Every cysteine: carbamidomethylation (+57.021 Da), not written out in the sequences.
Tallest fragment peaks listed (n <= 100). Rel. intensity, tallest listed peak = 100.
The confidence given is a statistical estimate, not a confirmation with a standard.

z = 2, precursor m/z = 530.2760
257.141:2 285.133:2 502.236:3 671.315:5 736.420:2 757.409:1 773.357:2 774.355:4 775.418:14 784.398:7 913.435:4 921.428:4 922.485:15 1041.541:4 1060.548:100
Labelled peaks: 775.42 -> y7; 922.49 -> y8; 285.13 -> b2; 913.44 -> b8; 757.41 -> y7-H2O; 257.14 -> a2
ID: HFISAEEVK - strong; alternatively HFAEDK[hydroxyisobutyryl]VK - very weak
Different peptides fit this precursor.
Calculated monoisotopic mass: 1058.5397 Da; Precursor error: -2.1 ppm; Intensity explained: 23%; Backbone bonds with an ion: 3 of 8; Measured neutral mass: 1058.537 Da; Order not shown by the fragments: I3-V8

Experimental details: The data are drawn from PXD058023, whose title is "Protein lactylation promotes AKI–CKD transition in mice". The sample analysed here came from Mus musculus. The sample: material: kidney. Protease for the digest: trypsin. Tandem mass spectra were obtained on timsTOF Pro. Where isotope peaks gave a fragment's charge, it was converted to its singly charged m/z.